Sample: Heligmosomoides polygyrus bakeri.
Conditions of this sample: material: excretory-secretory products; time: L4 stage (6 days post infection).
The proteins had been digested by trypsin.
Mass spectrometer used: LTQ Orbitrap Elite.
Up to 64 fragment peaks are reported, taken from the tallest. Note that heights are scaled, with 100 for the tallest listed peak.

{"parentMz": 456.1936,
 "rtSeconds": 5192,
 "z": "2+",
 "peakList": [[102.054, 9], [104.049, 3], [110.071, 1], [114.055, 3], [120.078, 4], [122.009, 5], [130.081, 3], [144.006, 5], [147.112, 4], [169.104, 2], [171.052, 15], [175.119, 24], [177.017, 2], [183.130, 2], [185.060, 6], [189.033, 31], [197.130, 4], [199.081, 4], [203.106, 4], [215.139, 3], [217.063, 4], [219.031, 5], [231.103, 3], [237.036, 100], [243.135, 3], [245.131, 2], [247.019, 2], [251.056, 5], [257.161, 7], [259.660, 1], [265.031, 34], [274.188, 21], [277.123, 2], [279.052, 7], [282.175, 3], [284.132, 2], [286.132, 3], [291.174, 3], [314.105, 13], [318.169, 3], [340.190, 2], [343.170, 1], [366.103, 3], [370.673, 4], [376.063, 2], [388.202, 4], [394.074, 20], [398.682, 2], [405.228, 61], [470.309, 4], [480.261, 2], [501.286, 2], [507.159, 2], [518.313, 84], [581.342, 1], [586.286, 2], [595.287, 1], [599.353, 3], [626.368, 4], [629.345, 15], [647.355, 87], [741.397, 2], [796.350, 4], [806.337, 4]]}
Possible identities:
* DC(mmts)ELMVR, 0.99
Formula: C35H62N10O12S3
Calculated mass: 910.3711 Da
Matched intensity: 73%
Backbone bonds with an ion: 6 of 6
Protein: SGNH domain-containing protein (HPBE_LOCUS4398, A0A3P7WJ20)
Position in protein: 141-147
Neutral mass: 910.373 Da
Matched peaks: immonium E (102.054) | y1+ (175.119) | internal-EL-CO (215.139) | a2+ (237.036) | internal-EL (243.135) | internal-LM (245.131) | b2-H2O+ (247.019) | y2-NH3+ (257.161) | y4++ (259.660) | b2+ (265.031) | y2+ (274.188) | b3-H2O+ (376.063) | y3-NH3+ (388.202) | b3+ (394.074) | y6++ (398.682) | y3+ (405.228) | y4-NH3+ (501.286) | b4+ (507.159) | y4+ (518.313) | y5-H2O+ (629.345) | y5+ (647.355) | y6+ (796.350)